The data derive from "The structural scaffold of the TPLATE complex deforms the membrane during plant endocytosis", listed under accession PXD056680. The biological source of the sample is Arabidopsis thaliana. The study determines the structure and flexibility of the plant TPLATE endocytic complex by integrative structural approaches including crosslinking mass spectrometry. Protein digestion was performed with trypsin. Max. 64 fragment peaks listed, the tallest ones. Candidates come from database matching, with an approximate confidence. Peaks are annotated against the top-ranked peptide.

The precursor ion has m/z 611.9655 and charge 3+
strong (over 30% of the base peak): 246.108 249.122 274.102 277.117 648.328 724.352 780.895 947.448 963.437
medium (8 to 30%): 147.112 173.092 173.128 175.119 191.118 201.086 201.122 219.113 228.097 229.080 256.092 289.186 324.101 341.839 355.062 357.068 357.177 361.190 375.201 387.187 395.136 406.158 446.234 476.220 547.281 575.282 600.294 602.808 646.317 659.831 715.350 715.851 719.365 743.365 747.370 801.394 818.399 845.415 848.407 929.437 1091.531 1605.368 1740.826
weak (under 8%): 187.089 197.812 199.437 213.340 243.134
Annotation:
| m/z | ion |
|---|---|
| 175.119 | y1 +R |
| 375.201 | y3 +AE |
| 446.234 | y4 +A |
| 547.281 | y5 +T |
| 648.328 | y6 +T |
| 719.365 | y7 +A |
| 848.407 | y8 +E |
| 963.437 | y9 +D |
| 1091.531 | y10 +K |
| 602.808 | y11(2+) +L |
| 659.831 | y12(2+) +N |
| 724.352 | y13(2+) +E |
| 780.895 | y14(2+) +L |
| 845.415 | y15(2+) +E |
| 274.102 | b2 +[+57.0215]-SE |
| 387.187 | b3 +L |
| 715.350 | y13-18(2+) |
| 256.092 | b2-18 |
| 246.108 | a2 |
| 173.092 | int. AT |
| 201.086 | int. EA |
| 243.134 | int. EL |
| 357.177 | int. LEN |
| 715.851 | y13-18(2+) isotope |
Possible identities: {"[+57.0215]-SELENLKDEATTAAER": "80%", "SE[+57.0215]LENLKDEATTAAER": "5%", "none of these": "15%"}
Same sequence; the site is what is uncertain.